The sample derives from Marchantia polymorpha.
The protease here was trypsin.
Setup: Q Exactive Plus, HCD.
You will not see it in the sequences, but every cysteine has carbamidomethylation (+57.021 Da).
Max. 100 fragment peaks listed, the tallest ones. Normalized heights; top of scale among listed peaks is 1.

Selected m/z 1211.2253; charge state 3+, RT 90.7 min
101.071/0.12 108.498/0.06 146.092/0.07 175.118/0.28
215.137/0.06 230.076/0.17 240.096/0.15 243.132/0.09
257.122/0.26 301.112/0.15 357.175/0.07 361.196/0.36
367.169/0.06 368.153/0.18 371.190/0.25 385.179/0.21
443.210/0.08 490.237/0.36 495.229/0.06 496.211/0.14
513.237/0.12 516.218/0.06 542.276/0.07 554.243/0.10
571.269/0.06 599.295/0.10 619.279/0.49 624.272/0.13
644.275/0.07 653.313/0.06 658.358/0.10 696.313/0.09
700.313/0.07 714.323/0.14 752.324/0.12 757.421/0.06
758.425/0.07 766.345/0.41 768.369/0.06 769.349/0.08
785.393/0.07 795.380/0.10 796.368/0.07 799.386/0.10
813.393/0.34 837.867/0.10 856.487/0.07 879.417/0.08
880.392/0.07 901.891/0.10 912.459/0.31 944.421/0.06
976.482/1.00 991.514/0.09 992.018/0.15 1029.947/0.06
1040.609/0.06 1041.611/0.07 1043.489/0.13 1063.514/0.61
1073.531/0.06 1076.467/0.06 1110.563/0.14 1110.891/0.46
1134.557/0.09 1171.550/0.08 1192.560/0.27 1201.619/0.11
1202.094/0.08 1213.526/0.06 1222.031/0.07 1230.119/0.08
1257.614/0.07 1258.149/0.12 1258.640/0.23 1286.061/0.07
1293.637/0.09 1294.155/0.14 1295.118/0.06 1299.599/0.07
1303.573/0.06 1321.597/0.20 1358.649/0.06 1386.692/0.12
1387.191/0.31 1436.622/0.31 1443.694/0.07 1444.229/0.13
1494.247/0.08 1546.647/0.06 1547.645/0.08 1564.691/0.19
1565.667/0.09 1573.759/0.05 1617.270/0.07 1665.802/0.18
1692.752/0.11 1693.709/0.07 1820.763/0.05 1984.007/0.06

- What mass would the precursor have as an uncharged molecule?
  First m/z − 1.00728, then × 3: 3630.654 Da.

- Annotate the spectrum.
  175.118 [y1 +R], 361.196 [y2 +W], 490.237 [y3 +E], 619.279 [y4 +E], 766.345 [y5 +F], 976.482 [y7 +PL], 1063.514 [y8 +S], 1192.560 [y9 +E], 1321.597 [y10 +E], 1436.622 [y11 +D], 1564.691 [y12 +Q], 1692.752 [y13 +Q], 243.132 [b2 +LE], 371.190 [b3 +Q], 599.295 [b5 +LD], 714.323 [b6 +D], 813.393 [b7 +V], 912.459 [b8 +V], 1171.550 [b10 +MQ], 1547.645 [y12-NH3], 837.867 [y13-H2O^2], 901.891 [y14-H2O^2], 1029.947 [y16-H2O^2], 1222.031 [y19-H2O^2], 1286.061 [y20-H2O^2], 696.313 [b6-H2O], 795.380 [b7-H2O], 796.368 [b7-NH3], 215.137 [a2], 785.393 [a7], 257.122 [internal QQ], 357.175 [internal QLD], 385.179 [internal QQQ], 443.210 [internal LDDV], 513.237 [internal QQQQ], 516.218 [internal MQQQ], 101.071 [imm Q]

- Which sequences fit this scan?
  LEQLDDVVMQQQQQQQQQDEESPLFEEWR
Match probability: 99%
Other candidates: -

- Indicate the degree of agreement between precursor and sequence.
  Taking 1211.2250 as the calculated m/z, the error equals +0.2 ppm.

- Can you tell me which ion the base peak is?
  m/z 976.482: y7, the last 7 residues (PLFEEWR), charge 1+.